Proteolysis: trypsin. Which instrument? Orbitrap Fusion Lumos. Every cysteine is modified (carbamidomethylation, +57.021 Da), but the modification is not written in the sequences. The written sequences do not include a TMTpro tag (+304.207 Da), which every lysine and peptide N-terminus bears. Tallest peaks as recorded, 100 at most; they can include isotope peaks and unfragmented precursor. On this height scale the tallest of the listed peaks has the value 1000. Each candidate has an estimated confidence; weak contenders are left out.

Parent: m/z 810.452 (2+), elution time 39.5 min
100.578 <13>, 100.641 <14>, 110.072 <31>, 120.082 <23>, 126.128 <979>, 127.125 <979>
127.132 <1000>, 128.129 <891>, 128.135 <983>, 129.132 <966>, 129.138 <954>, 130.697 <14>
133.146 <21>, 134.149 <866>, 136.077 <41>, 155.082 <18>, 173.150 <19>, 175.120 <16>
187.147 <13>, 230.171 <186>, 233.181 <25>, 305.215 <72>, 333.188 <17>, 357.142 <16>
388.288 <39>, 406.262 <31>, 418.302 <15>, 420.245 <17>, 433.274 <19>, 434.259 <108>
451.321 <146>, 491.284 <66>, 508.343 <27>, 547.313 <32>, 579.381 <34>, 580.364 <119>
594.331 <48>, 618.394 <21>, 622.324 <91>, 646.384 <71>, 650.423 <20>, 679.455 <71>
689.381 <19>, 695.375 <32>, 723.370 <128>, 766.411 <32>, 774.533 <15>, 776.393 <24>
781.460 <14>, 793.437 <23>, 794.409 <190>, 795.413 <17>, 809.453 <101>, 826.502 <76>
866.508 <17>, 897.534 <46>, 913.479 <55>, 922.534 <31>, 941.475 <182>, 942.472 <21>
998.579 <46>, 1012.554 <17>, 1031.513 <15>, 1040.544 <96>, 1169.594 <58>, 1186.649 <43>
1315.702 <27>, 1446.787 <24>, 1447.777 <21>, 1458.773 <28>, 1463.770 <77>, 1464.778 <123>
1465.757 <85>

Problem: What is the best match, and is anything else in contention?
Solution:
  EGMTAFVEK	very strong, 99%

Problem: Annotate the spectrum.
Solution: 120.082 is imm(F), 126.128 is tag reporter, 127.125 is tag reporter, 127.132 is tag reporter, 128.129 is tag reporter, 128.135 is tag reporter, 129.132 is tag reporter, 129.138 is tag reporter, 133.146 is tag reporter, 134.149 is tag reporter, 305.215 is tag ion, 406.262 is a1, 434.259 is b1, 451.321 is y1, 491.284 is b2, 580.364 is y2, 594.331 is a3, 622.324 is b3, 695.375 is a4, 723.370 is b4, 766.411 is a5, 776.393 is b5-H2O, 794.409 is b5, 795.413 is b5 M+1, 826.502 is y4, 897.534 is y5, 913.479 is a6, 941.475 is b6, 942.472 is b6 M+1, 998.579 is y6, 1012.554 is a7, 1040.544 is b7, 1169.594 is b8, 1186.649 is y8

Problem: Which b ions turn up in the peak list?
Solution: b1, b2, b3, b4, b5, b6, b7 and b8.